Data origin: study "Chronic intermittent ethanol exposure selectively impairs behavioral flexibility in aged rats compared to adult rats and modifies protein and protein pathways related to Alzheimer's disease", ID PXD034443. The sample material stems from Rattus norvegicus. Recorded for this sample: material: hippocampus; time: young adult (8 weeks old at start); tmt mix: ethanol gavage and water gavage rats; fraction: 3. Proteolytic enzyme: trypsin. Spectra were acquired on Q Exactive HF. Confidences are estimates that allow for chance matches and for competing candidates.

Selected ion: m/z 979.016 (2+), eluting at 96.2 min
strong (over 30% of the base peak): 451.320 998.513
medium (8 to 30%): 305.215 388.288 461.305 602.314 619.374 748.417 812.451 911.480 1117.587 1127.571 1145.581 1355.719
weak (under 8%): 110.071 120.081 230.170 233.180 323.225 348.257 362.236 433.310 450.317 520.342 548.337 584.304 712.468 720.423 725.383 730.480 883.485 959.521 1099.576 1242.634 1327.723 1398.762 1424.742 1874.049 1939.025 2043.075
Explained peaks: 451.320 y1, 602.314 y2, 812.451 y4, 959.521 y5, 362.236 b1, 461.305 b2, 548.337 b3, 619.374 b4, 748.417 b5, 911.480 b6, 998.513 b7, 1145.581 b8, 1242.634 b9, 1355.719 b10, 584.304 y2-H2O, 1127.571 b8-H2O, 433.310 a2, 520.342 a3, 720.423 a5, 883.485 a6, 1117.587 a8, 1327.723 a10, 120.081 imm(F), 305.215 whole tag
Possible sequences:
- [TMTpro]-GVSAEYSFPLC[Trioxidation]K[TMTpro] [90%]
PTMs: a TMTpro tag on the N-terminus, trioxidation on C11 and a TMTpro tag on K12
Molecular formula: C75[13C]14H139N15[15N]4O27S
Calculated mass: 1956.0160 Da
Intensity explained: 85%
Bonds covered: 11 of 11
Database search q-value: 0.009
Order not shown by the fragments: none